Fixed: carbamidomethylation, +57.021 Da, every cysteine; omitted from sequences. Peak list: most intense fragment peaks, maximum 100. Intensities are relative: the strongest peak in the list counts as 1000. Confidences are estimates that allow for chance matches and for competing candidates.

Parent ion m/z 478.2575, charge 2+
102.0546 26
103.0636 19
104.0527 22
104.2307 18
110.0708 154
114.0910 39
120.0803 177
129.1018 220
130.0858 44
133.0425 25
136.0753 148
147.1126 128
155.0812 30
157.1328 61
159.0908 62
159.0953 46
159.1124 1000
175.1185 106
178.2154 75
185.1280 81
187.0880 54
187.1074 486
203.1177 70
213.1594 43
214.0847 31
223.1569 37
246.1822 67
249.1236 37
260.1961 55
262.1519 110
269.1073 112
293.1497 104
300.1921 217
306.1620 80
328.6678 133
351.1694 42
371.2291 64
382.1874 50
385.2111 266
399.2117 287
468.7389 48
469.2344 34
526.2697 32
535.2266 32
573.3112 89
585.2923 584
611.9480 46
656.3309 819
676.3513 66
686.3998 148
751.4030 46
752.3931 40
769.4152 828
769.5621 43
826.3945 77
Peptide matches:
#1 SVLAWHSR - 0.99
Monoisotopic mass: 954.5035 Da | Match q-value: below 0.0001 | Protein match: NAD-capped RNA hydrolase NUDT12 (NUDT12, Q9BQG2) | Protein positions: 273-280 | Neutral mass: 954.500 Da | Order not fixed by the main ion series: S1-V2
Interpreted peaks:
mz,ion
110.0708,imm H
157.1328,internal-LA-CO
159.0908,imm W
159.1124,a2
175.1185,y1
185.1280,internal-LA
187.1074,b2
213.1594,internal-VL
262.1519,y2
293.1497,y4++
300.1921,b3
328.6678,y5++
371.2291,b4
382.1874,y3-NH3
385.2111,y6++
399.2117,y3
585.2923,y4
656.3309,y5
676.3513,b6-H2O
751.4030,y6-H2O
752.3931,y6-NH3
769.4152,y6

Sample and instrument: The sample is from Homo sapiens. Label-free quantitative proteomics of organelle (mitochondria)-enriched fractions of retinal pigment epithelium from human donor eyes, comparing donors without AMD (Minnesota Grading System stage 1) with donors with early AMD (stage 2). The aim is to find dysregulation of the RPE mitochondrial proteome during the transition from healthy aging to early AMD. Conditions of this sample: material: retinal pigment epithelium, organelle-enriched fraction; clinical group: no AMD (Minnesota Grading System stage 1). For digestion, trypsin was used. The instrument used was Orbitrap Fusion Lumos.